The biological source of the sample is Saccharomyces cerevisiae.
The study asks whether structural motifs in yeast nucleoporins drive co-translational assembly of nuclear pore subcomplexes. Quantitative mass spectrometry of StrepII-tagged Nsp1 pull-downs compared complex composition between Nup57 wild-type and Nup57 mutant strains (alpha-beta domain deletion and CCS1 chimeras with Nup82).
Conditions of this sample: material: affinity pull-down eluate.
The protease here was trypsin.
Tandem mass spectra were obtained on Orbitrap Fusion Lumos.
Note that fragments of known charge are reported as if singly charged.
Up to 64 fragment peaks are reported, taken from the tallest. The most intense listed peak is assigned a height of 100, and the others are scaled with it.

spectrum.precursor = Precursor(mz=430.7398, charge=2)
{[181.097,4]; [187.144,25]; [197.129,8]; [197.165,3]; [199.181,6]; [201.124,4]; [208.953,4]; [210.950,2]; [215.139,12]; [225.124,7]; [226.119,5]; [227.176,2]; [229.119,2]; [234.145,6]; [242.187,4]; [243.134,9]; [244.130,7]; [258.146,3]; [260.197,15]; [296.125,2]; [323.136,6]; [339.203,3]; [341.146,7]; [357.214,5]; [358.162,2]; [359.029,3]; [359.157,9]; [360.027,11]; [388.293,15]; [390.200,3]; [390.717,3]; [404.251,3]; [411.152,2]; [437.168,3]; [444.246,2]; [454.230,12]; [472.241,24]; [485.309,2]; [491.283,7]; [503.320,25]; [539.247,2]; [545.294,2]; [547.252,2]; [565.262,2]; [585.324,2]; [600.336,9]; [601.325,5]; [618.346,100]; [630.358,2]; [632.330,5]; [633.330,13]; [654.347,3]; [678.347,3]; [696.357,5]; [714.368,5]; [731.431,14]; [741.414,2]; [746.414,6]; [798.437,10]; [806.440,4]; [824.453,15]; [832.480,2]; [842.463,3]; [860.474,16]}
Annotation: y2 at 260.20; y3 at 388.29; y4 at 503.32; y5 at 618.35; y6 at 731.43; b2 at 243.13; b3 at 358.16; b6 at 714.37; y2-H2O at 242.19; y4-H2O at 485.31; y5-H2O at 600.34; y5-NH3 at 601.33; y6-H2O^2 at 357.21; b2-H2O at 225.12; b6-H2O at 696.36; a2 at 215.14; prec at 860.47; int(LD-CO) at 201.12; int(LD) at 229.12; int(DK) at 244.13; int(DDK) at 359.16; int(LDDK) at 472.24
Best match: [Formyl]-TLDDKLK - 0.85
Modified residues: formylation on the N-terminus; Formula: C37H65N9O14; Mass error: -0.1 ppm; Protein: Acetyl-CoA carboxylase (ACC1, Q00955); Position in protein: 2181-2187; Taxon: Saccharomyces cerevisiae; Residues the ladder does not order: none